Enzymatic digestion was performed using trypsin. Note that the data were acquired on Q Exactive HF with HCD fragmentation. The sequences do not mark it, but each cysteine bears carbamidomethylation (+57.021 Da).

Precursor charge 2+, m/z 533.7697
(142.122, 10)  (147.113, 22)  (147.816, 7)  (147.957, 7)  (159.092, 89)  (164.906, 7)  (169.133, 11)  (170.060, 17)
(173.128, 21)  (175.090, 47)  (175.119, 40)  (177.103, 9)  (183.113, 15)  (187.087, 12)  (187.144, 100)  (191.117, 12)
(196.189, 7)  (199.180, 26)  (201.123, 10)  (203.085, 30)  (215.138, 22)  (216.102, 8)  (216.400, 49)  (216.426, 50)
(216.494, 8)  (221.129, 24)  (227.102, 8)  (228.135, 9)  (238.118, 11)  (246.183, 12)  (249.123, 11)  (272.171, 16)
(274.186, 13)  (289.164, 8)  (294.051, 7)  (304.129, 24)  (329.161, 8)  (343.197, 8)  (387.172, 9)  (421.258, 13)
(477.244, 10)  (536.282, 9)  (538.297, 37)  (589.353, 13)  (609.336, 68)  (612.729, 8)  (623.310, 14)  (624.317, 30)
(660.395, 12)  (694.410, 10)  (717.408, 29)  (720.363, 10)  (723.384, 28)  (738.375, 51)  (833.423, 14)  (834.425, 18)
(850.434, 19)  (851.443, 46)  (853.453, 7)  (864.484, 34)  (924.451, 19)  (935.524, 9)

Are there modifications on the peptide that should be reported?
Modifications to report: none.

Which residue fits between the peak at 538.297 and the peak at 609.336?
The match is alanine (A): gap 71.039, residue mass 71.037.

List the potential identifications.
AAWEAYLSR
Chance of being right: 99%

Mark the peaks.
159.09 = imm(W) | 609.34 = y5 | 738.38 = y6 | 175.12 = y1 | 538.30 = y4 | 924.45 = y7 | 720.36 = y6-H2O | 329.16 = b3
Likely also present: TIQVSDFVR (2+, m/z 532.79): 215.14 = b2 | 274.19 = y2 | 343.20 = b3 | 421.26 = y3 | 536.28 = y4 | 623.31 = y5 | 850.43 = y7